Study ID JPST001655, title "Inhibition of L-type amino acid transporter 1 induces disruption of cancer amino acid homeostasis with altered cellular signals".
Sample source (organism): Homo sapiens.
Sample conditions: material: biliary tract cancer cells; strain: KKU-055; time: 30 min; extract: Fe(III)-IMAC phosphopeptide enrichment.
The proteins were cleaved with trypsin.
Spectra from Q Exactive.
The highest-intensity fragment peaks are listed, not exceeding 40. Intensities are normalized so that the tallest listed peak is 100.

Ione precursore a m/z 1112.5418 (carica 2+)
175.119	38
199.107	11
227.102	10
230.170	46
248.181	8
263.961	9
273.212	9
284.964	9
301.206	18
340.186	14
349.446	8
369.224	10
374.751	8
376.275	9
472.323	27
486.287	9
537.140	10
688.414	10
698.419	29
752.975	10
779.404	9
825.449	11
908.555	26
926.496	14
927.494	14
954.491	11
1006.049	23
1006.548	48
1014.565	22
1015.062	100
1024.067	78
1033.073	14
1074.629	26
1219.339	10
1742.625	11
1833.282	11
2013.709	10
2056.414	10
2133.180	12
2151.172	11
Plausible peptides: {"[TMT6plex]-AAGGNS[Phospho]REPS[Phospho]PLPELALR": 0.90}
Modifications: a TMT 6/10/11-plex tag on the N-terminus, phosphorylation on S6 and phosphorylation on S10
Matched intensity: 34%
Bond coverage: 6 of 17
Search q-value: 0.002
Protein match: T-box transcription factor TBX2 (TBX2, Q13207)
Taxon: Homo sapiens
Observed mass: 2223.069 Da
Peak labels: {"y_1": 175.119, "tag ion": 230.170, "a_1": 273.212, "b_1": 301.206, "internal LPE": 340.186, "y_4": 472.323, "b_4": 486.287, "y_6": 698.419, "b_7-H3PO4": 825.449, "y_8": 908.555, "b_8-H3PO4": 954.491, "y_10-H3PO4": 1074.629}